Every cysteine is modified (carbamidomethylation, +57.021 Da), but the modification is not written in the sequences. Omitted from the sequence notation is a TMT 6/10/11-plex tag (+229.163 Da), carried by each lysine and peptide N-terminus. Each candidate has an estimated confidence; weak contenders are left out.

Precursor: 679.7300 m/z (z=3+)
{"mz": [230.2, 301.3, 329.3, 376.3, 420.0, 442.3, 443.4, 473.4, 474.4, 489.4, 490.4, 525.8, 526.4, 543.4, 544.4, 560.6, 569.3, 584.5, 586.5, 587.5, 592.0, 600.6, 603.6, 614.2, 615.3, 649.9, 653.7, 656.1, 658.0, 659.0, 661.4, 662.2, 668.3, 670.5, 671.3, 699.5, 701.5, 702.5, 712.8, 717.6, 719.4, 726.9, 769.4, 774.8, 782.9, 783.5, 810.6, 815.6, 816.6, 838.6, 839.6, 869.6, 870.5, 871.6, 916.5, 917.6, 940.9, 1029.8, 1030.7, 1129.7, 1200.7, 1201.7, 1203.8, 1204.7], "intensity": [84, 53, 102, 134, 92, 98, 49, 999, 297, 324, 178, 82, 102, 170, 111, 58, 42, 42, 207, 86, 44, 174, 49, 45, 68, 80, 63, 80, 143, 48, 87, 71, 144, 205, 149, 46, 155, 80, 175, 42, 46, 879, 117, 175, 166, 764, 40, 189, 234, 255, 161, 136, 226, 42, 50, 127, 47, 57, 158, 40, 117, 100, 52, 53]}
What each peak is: [(376.3, "y1+"), (473.4, "y2+"), (586.5, "y3+"), (699.5, "y4+"), (600.6, "y9++"), (769.4, "y12++"), (701.5, "b5+"), (838.6, "b6+"), (420.0, "b6++"), (525.8, "b8++"), (569.3, "b9++"), (726.9, "b12++"), (782.9, "b13++"), (584.5, "b4-H2O+"), (917.6, "b7-H2O+"), (717.6, "b12-H2O++"), (810.6, "a6+"), (474.4, "y2+ 13C"), (587.5, "y3+ 13C"), (702.5, "b5+ 13C"), (839.6, "b6+ 13C")]
Peptide call: SLATVHPDSSNLIPK
Reliability: very high, 99%
Alternatives: n/a
Mods: only the fixed ones | Calculated mass: 2036.1672 Da | Intensity explained: 45% | Bond coverage: 9 of 14 | From protein: Sideroflexin-4 (SFXN4, Q6P4A7) | Position in protein: 92-106 | Order not fixed by the main ion series: S1-A3, T4-V5, P7-D8, S10-N11

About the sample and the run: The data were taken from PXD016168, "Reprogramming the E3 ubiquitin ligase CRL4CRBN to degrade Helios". The sample analysed here came from Homo sapiens. The peptides result from digestion with trypsin. Mass spectrometer: Orbitrap Fusion Lumos. Fragmentation method: CID. The fragment scans are low resolution (about ±0.5 m/z).